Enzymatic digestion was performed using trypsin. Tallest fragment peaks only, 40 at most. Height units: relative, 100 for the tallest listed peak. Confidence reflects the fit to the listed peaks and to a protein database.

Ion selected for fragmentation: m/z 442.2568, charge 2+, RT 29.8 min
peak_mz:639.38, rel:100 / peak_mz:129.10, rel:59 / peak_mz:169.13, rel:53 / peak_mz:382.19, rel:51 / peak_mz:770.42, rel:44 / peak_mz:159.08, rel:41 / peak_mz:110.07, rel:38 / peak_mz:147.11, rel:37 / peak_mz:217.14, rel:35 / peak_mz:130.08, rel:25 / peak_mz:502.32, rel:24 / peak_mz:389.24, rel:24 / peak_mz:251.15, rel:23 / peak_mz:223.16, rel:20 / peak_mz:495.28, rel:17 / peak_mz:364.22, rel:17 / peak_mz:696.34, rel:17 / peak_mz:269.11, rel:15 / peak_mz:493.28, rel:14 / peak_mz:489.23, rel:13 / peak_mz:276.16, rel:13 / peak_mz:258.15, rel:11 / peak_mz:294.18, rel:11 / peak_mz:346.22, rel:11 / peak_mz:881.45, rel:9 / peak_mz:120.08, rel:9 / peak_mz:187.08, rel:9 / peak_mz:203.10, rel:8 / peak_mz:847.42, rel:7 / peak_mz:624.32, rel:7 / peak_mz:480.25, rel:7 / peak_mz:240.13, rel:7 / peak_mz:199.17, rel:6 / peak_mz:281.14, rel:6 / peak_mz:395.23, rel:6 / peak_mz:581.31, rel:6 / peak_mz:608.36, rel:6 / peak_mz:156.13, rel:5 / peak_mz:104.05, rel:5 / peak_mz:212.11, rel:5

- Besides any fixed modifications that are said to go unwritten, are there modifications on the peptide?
  No, none.

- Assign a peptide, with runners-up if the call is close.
  1) LMHIIEK (0.99)

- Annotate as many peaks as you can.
  104.05 immonium M; 110.07 immonium H; 129.10 y1-H2O; 147.11 y1; 217.14 a2; 223.16 HI-CO internal; 251.15 HI internal; 258.15 y2-H2O; 269.11 MH internal; 276.16 y2; 382.19 b3; 389.24 y3; 493.28 HIIE internal; 495.28 b4; 502.32 y4; 608.36 b5; 639.38 y5; 770.42 y6

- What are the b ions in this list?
  b3, b4 and b5.